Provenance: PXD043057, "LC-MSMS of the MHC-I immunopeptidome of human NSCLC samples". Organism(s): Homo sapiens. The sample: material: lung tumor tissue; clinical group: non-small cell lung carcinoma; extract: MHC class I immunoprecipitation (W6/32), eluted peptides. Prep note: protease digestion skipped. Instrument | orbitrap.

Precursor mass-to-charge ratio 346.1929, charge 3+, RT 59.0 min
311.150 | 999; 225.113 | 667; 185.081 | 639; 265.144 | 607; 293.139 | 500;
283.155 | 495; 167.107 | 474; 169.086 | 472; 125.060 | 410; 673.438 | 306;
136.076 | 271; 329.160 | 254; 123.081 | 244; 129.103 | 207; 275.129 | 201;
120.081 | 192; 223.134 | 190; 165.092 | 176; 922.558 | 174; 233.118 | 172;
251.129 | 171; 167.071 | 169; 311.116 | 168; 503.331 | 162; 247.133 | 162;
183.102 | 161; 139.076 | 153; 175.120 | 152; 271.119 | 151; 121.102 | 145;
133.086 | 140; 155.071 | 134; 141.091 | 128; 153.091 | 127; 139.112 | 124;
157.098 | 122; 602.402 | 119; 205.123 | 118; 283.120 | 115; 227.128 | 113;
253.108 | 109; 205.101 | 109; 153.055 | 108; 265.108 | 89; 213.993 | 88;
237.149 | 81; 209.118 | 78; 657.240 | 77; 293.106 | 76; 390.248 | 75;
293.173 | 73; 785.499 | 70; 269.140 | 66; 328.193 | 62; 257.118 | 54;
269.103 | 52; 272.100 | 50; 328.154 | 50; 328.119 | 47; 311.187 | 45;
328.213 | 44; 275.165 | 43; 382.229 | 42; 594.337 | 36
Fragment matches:
- 175.120: y_1 +R
- 390.248: y_3 +SK
- 503.331: y_4 +L
- 602.402: y_5 +V
- 673.438: y_6 +A
- 205.101: a_2
Top candidate: MTMAVLSKR - highly likely
Modifications: none
Calculated monoisotopic mass: 1035.5569 Da
Precursor error: -0.0 ppm
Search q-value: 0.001
Stretches of unproven order: M1-M3, S7-K8